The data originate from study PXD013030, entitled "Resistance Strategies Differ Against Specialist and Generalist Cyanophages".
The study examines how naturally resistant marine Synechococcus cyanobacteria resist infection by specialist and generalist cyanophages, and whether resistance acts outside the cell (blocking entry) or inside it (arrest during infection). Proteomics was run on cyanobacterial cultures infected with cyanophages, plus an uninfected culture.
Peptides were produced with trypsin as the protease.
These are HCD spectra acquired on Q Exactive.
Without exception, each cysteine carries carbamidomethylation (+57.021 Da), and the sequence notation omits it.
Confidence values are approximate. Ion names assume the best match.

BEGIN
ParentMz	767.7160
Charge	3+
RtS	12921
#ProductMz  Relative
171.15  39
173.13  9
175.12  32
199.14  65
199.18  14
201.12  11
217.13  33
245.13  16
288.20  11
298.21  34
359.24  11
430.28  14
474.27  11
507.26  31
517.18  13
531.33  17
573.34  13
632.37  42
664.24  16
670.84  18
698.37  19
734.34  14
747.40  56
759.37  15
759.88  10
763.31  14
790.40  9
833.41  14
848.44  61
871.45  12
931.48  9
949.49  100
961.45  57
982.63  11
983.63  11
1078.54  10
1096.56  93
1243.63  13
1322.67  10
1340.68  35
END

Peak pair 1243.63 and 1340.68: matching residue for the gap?
Measured gap 97.05 versus residue mass 97.05: a match to proline (P).

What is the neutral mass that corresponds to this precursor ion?
The calculation (m/z − 1.00728) × 3 returns 2300.126 Da.

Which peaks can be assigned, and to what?
949.49: y9, 1096.56: y10, 199.14: b2, 848.44: y8, 961.45: b10, 747.40: y7, 632.37: y6, 171.15: a2, 1340.68: y12, 298.21: b3, 217.13: int. PF-CO, 175.12: y1, 670.84: y12++, 245.13: int. PF, 430.28: y4, 573.34: b6, 1243.63: y11, 359.24: y3, 288.20: y2, 1322.67: y12-H2O, 1078.54: y10-H2O, 790.40: b8, 931.48: y9-H2O

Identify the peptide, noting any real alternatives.
* VVVFGAGCGNPFFTTDTTAALR, firm

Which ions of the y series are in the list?
y1, y2, y3, y4, y6, y7, y8, y9, y10, y11 and y12.